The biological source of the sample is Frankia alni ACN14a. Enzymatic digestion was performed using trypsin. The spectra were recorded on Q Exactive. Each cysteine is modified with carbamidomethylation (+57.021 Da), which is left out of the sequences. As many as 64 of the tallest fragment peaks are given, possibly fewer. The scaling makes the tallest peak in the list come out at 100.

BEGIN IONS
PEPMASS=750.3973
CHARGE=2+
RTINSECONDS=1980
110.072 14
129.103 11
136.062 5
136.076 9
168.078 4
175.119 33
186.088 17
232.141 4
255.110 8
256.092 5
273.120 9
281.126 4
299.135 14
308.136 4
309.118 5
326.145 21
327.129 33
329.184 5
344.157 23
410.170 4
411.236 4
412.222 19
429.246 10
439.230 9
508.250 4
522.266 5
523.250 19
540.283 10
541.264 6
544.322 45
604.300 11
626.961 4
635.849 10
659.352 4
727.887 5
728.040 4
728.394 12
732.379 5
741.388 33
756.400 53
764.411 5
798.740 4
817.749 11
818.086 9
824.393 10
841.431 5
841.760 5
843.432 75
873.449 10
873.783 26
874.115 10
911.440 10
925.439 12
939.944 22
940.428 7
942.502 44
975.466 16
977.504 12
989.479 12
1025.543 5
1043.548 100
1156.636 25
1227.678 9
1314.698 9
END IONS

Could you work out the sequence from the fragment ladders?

The precursor m/z of 750.3973 at charge 2+ translates to a neutral mass of 1498.780 Da.

y ladder from the C-terminus, baseline water + proton = 19.018:
y1 175.119: +156.101 = R
y(n) 544.322: +369.203 = a gap of unknown composition
y(n) 659.352: +115.030 = D
y(n) 756.400: +97.048 = P
y(n) 843.432: +87.032 = S
y(n) 942.502: +99.070 = V
y(n) 1043.548: +101.046 = T
y(n) 1156.636: +113.088 = L/I
y(n) 1227.678: +71.042 = A
y(n) 1314.698: +87.020 = S
From the last y ion to the intact peptide (MH+): 185.09 = a mass that would fit A + N, or G + Q

b series, N-terminal residue first, counted from a proton (1.007):
b2 186.088: +185.081 = a mass that would fit A + N, or G + Q
b3 273.120: +87.032 = S
b4 344.157: +71.037 = A

From these steps alone: <gap 185.081>SALTVSPD<gap 369.203>R. L = Leu or Ile.

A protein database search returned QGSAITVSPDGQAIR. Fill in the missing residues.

185.081 = QG (calculated 185.080)
369.203 = GQAI (calculated 369.201)
Its calculated mass is 1498.774 Da, and the precursor gives 1498.780.

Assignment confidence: high, 99%
Assigned peaks:
- 168.078: b2-H2O
- 175.119: y1
- 186.088: b2
- 255.110: b3-H2O
- 256.092: b3-NH3
- 273.120: b3
- 326.145: b4-H2O
- 327.129: b4-NH3
- 329.184: internal GSAI
- 344.157: b4
- 439.230: b5-H2O
- 540.283: b6-H2O
- 541.264: b6-NH3
- 544.322: y5
- 659.352: y6
- 741.388: prec-H2O(2+)
- 756.400: y7
- 843.432: y8
- 942.502: y9
- 1025.543: y10-H2O
- 1043.548: y10
- 1156.636: y11
- 1227.678: y12
- 1314.698: y13